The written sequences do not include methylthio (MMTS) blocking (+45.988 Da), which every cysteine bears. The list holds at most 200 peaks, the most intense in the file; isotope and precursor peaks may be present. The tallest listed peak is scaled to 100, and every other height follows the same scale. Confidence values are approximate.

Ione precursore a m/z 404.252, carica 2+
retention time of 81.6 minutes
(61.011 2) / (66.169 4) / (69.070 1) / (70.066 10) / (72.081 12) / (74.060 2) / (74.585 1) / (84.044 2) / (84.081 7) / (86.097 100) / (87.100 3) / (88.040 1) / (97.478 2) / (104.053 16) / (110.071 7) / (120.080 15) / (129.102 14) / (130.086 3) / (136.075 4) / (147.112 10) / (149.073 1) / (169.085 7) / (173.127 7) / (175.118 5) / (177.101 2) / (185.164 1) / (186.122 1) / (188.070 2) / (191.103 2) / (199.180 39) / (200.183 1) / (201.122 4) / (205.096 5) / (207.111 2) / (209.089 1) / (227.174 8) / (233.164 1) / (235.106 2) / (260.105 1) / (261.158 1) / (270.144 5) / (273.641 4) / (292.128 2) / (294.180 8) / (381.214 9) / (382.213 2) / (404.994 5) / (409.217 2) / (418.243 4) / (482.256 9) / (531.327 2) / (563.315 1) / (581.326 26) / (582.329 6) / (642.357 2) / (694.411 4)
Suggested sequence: LIVTSFK - very high
Molecular formula: C39H66N8O10
Theoretical neutral mass: 806.4902 Da
Explained intensity: 72%
Backbone bonds with an ion: 6 of 6
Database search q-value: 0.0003
From protein: Mitochondrial fusion and transport protein UGO1 (UGO1, Q03327)
Residues: 318-324
Neutral mass: 806.489 Da
Order taken from the database: none
Ions assigned: 147.112 y1 +K; 294.180 y2 +F; 381.214 y3 +S; 482.256 y4 +T; 581.326 y5 +V; 694.411 y6 +I; 227.174 b2 +LI; 129.102 y1-H2O; 130.086 y1-NH3; 563.315 y5-H2O; 199.180 a2; 173.127 int(VT-CO); 201.122 int(VT); 207.111 int(SF-CO); 235.106 int(SF); 72.081 imm V; 74.060 imm T; 84.081 imm K-NH3; 86.097 imm L/I; 120.080 imm F; 87.100 imm L/I M+1; 200.183 a2 M+1; 582.329 y5 M+1

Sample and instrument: The sample was taken from Saccharomyces cerevisiae. Conditions of this sample: material: whole cell lysate, affinity pulldown eluate; medium: YPD; time: mid-exponential phase. Digestion: trypsin. Mass spectrometer: Q Exactive.